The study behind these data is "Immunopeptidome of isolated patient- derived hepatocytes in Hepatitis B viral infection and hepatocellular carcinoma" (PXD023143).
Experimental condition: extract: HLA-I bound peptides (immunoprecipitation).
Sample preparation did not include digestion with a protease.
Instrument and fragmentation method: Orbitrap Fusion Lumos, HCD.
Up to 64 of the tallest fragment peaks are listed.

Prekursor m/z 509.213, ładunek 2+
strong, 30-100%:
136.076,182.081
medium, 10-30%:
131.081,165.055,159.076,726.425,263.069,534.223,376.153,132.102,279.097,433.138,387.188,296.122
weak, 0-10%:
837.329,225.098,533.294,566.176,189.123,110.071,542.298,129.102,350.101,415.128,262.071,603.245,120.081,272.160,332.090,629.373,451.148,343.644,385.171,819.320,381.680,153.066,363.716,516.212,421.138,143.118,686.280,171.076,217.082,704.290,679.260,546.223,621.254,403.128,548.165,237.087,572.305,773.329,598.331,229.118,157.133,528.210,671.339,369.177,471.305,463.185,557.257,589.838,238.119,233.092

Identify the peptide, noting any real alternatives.
SAIDM[+15.9949]STNY (prob. 99%)

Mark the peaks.
- y1 +Y, 182.081
- y2 +N, 296.122
- b2 +SA, 159.076
- b3 +I, 272.160
- b4 +D, 387.188
- b5 +M[+15.9949], 534.223
- b6 +S, 621.254
- y2-NH3, 279.097
- b4-H2O, 369.177
- b5-H2O, 516.212
- b6-CH4SO, 557.257
- b6-H2O, 603.245
- b7-H2O, 704.290
- b8-NH3, 819.320
- a2, 131.081
- internal ID, 229.118
- internal DM[+15.9949], 263.069
- internal DM[+15.9949]S-H2O, 332.090
- internal DM[+15.9949]S, 350.101
- internal IDM[+15.9949], 376.153
- internal DM[+15.9949]ST, 451.148
- internal IDM[+15.9949]S, 463.185
- immonium Y, 136.076